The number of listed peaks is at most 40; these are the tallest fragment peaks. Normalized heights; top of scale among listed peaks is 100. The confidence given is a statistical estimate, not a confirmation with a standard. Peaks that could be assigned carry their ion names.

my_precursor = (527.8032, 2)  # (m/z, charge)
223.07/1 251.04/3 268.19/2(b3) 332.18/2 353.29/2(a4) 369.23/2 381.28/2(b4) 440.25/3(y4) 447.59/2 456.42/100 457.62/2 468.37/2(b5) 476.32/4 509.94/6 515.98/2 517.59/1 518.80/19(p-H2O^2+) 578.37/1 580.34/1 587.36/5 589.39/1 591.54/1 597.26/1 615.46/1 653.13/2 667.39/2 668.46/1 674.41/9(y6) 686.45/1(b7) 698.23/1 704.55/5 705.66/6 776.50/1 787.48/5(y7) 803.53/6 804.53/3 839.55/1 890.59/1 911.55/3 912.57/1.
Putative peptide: GPILSFASTR[Label:13C(6)]
Reliability: secure, 99%
Mods: a heavy SILAC label on R10
Calculated mass: 1053.5914 Da
Matched intensity: 22%
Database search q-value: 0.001
Protein match: Replication factor C subunit 5 (RFC5, P40937)
Residues: 103-112
Residues the ladder does not order: G1-I3, S8-R10

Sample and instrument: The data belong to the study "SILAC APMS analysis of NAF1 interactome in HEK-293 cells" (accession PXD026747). The sample is from Homo sapiens. Affinity purification of GFP-tagged H/ACA RNP proteins (NAF1, NHP2, GAR1) from inducible HEK293 cells with SILAC labelling against control cells without the tagged protein. The aim is to map the interactome and the assembly intermediates of box H/ACA RNPs. Sample conditions: strain: Flp-In T-REx 293; material: cells; time: 3 h induction. The sample was digested using trypsin. MS/MS acquired on LTQ Orbitrap Elite. Fragment masses are of low resolution, good to about 0.5 m/z.